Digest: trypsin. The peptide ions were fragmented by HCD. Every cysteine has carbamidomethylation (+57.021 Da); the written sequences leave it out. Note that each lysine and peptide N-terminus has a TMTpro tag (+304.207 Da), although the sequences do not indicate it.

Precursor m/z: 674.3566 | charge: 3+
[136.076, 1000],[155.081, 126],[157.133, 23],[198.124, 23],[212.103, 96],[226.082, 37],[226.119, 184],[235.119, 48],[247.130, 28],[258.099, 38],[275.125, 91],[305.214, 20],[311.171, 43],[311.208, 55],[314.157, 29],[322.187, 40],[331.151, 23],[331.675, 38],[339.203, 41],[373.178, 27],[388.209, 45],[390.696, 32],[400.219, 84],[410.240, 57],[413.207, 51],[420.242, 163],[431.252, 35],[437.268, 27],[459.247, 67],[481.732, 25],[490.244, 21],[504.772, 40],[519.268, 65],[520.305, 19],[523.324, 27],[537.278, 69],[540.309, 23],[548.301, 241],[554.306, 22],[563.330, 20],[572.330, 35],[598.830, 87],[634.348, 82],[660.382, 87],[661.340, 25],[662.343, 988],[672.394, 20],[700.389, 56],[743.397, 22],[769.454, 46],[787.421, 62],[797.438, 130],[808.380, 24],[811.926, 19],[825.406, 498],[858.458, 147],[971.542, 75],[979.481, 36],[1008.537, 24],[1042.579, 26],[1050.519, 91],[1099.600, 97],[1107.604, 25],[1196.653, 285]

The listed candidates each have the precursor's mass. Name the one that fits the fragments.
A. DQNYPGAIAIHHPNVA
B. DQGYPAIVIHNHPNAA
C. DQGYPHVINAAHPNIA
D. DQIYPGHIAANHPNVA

A, i.e. DQNYPGAIAIHHPNVA. The b and y ions that match come to 15 for A, 2 for B, 2 for C and 4 for D.

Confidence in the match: 0.99
Ion assignments:
- 400.219: y4
- 537.278: y5
- 787.421: y7
- 858.458: y8
- 971.542: y9
- 1042.579: y10
- 1099.600: y11
- 1196.653: y12
- 598.830: y12^2
- 420.242: b1
- 548.301: b2
- 662.343: b3
- 825.406: b4
- 979.481: b6
- 1050.519: b7
- 808.380: b4-NH3
- 520.305: a2
- 634.348: a3
- 155.081: internal PG
- 212.103: internal PN
- 226.119: internal PGA
- 235.119: internal HP
- 247.130: internal HH-CO
- 275.125: internal HH
- 311.171: internal PNV
- 322.187: internal AIH
- 339.203: internal PGAI
- 388.209: internal IHH
- 410.240: internal PGAIA
- 459.247: internal AIHH
- 523.324: internal PGAIAI
- 136.076: Y immonium
- 305.214: cleaved tag